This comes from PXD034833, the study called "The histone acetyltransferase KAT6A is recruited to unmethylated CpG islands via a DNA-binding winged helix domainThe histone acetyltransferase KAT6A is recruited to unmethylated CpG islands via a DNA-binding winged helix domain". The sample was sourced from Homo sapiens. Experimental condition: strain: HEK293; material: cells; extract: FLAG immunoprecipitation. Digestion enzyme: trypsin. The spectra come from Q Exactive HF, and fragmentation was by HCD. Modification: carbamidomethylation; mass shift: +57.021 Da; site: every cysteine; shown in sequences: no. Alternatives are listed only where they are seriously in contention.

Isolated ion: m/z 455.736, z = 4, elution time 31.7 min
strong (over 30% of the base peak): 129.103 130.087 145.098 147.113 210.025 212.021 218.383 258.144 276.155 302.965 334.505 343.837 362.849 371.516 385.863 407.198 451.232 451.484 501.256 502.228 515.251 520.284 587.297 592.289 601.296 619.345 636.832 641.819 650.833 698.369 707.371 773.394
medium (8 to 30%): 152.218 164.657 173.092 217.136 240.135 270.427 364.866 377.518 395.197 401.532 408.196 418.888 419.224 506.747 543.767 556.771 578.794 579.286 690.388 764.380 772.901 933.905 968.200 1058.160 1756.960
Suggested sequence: ESREHRPHTAVLMEK
Match confidence: 0.99
PTMs: none; Molecular formula: C76H126N26O24S; Matched intensity: 57%; Bond coverage: 8 of 14; Protein: Tripartite motif-containing protein 26 (TRIM26, Q12899); Position in protein: 126-140; Precursor neutral mass: 1818.915 Da; Order taken from the database: E1-E4, H5-H8
Annotation: 129.10 (y1-H2O); 130.09 (y1-NH3); 145.10 (internal-TA-CO); 147.11 (y1); 173.09 (internal-TA); 258.14 (y2-H2O); 276.16 (y2); 343.84 (b8+++); 377.52 (b9+++); 407.20 (y3); 451.23 (prec-H2O++++); 451.48 (prec-NH3++++); 502.23 (b4); 506.75 (b8-NH3++); 515.25 (b8++); 520.28 (y4); 556.77 (b9-H2O++); 592.29 (b10-H2O++); 601.30 (b10++); 619.35 (y5); 641.82 (b11-H2O++); 650.83 (b11++); 690.39 (y6); 698.37 (b12-H2O++); 707.37 (b12++); 764.38 (b13-NH3++); 772.90 (b13++)